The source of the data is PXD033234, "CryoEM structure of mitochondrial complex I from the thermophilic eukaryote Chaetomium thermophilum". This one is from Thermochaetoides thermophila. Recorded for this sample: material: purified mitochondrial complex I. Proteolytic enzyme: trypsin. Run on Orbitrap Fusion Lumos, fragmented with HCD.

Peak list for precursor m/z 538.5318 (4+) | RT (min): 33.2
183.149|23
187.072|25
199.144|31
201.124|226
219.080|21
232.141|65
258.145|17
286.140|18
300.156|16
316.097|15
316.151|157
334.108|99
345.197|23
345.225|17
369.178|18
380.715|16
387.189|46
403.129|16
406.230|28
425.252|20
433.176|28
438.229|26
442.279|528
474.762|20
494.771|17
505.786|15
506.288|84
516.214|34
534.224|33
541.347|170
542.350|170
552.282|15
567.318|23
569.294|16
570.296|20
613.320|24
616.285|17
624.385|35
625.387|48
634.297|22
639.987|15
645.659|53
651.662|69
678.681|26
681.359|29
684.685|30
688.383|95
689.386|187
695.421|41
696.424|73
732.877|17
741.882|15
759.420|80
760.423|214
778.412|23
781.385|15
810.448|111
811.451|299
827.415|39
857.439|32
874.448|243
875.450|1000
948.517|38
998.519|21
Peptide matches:
* VVDALGNPIDGKGPINYKEK and an aluminium ion in place of three protons (+23.958 Da), position not fixed by the fragments (40%)
Neutral mass: 2150.098 Da
Assigned peaks:
b2	199.144
y2-H2O	258.145
int(VDA)	286.140
int(DAL)	300.156
y8 2+	474.762
y4	567.318
y17 3+	613.320
y18 3+	651.662
y5	681.359
y19 3+	684.685
y13-H2O 2+	732.877
y13 2+	741.882
y15 2+	827.415
y16-NH3 2+	875.450
y8	948.517